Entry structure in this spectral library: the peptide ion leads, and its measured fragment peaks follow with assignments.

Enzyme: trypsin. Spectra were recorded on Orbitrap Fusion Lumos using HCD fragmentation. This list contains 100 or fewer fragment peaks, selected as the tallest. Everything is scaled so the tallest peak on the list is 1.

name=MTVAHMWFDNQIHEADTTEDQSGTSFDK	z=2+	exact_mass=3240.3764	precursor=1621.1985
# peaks
126.055|0.11
129.103|0.16 (y1-18)
138.055|0.48
147.113|0.18 (y1)
168.066|0.16
178.172|0.18
178.182|0.19
186.076|0.13
193.108|0.08
196.091|0.09
204.087|0.46
209.103|0.14 (int(AH))
215.085|0.13 (b2-18)
233.096|0.11 (b2)
262.140|0.23 (y2)
269.107|0.17 (int(HM))
308.173|0.09 (int(VAH))
314.154|0.24 (b3-18)
332.165|0.12 (b3)
340.145|0.23 (int(AHM))
366.139|0.10
403.204|0.13 (b4)
409.209|0.15 (y3)
440.214|0.08
496.241|0.41 (y4)
512.266|0.72 (a5)
522.250|0.13 (b5-18)
540.261|0.93 (b5)
557.330|0.17
558.266|0.08
595.302|0.25
597.288|0.20 (y5)
643.307|0.20 (a6)
648.340|0.19
653.291|0.21 (b6-18)
654.309|0.50 (y6)
658.376|0.14
671.301|1.00 (b6)
717.280|0.13
723.328|0.08 (y7-18)
741.343|0.65 (y7)
749.388|0.21
759.349|0.10
829.386|0.19 (a7)
839.373|0.08 (b7-18)
851.390|0.15 (y8-18)
852.375|0.42 (y8-17)
857.381|0.36 (b7)
862.475|0.11
863.473|0.12
869.401|0.41 (y8)
872.434|0.09
899.338|0.18
903.459|0.12
933.506|0.08
956.480|0.09
959.382|0.08
984.429|0.32 (y9)
1004.450|0.23 (b8)
1027.398|0.08
1034.553|0.08
1035.566|0.11
1070.458|0.12
1072.470|0.13
1107.558|0.13
1113.470|0.16 (y10)
1116.507|0.08
1119.476|0.37 (b9)
1214.516|0.18 (y11)
1233.515|0.22 (b10)
1247.602|0.08
1250.545|0.13
1254.515|0.10
1256.527|0.08
1272.548|0.09
1297.558|0.10 (y12-18)
1315.565|0.45 (y12)
1344.550|0.10 (b11-17)
1361.576|0.49 (b11)
1420.620|0.08
1430.592|0.22 (y13)
1446.659|0.08 (a12)
1457.641|0.09 (b12-17)
1458.652|0.10 (b12-17 isotope)
1474.661|0.39 (b12)
1483.617|0.08 (y14-18)
1501.631|0.29 (y14)
1583.715|0.09 (a13)
1603.819|0.16
1611.724|0.18 (b13)
1612.694|0.28 (parent-17(2+))
1630.672|0.23 (y15)
1740.757|0.14 (b14)
1741.761|0.17 (b14 isotope)
1749.716|0.12 (y16-18)
1767.734|0.38 (y16)
1783.987|0.39
1811.790|0.08 (b15)
1926.827|0.12 (b16)
2122.936|0.09 (y19)
Estimated probability: 99%